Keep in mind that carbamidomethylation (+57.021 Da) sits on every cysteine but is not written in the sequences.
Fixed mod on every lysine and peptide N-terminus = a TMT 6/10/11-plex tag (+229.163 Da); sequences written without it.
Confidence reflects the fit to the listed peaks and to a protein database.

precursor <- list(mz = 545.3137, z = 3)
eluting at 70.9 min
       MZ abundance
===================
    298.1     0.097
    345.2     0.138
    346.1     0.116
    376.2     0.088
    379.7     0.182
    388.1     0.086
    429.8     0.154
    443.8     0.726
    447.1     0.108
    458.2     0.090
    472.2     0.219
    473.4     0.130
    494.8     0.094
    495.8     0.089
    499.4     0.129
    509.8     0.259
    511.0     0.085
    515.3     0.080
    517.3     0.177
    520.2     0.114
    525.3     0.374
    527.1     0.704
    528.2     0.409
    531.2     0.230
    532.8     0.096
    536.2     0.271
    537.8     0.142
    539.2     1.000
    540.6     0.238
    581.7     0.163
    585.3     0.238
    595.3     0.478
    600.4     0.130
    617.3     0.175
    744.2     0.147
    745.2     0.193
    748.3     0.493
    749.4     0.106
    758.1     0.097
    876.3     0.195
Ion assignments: [(472.2, "y(4)"), (585.3, "y(5)"), (748.3, "y(6)"), (520.2, "y(8)++"), (458.2, "b(2)"), (595.3, "b(3)"), (298.1, "b(3)++"), (379.7, "b(4)++"), (443.8, "b(5)++"), (525.3, "b(6)++"), (581.7, "b(7)++"), (617.3, "b(8)++"), (539.2, "parent-H2O+++"), (749.4, "y(6) iso1")]
Candidate peptides: {"LDHYQYLALLR": 0.99}
Formula: C74[13C]4H121N18[15N]O19 | Calculated mass: 1632.9191 Da | Error: +0.1 ppm | Source protein: MKIAA4127 protein (Bltp3a, Q570Z6) | Protein's organism: Mus musculus | Observed mass: 1632.919 Da

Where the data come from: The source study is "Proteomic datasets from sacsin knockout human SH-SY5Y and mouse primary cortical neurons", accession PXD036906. Sample source (organism): Mus musculus. The protein sample was treated with trypsin for digestion. Fragmentation type: CID. Low-resolution MS/MS; allow 0.5 m/z on fragment masses.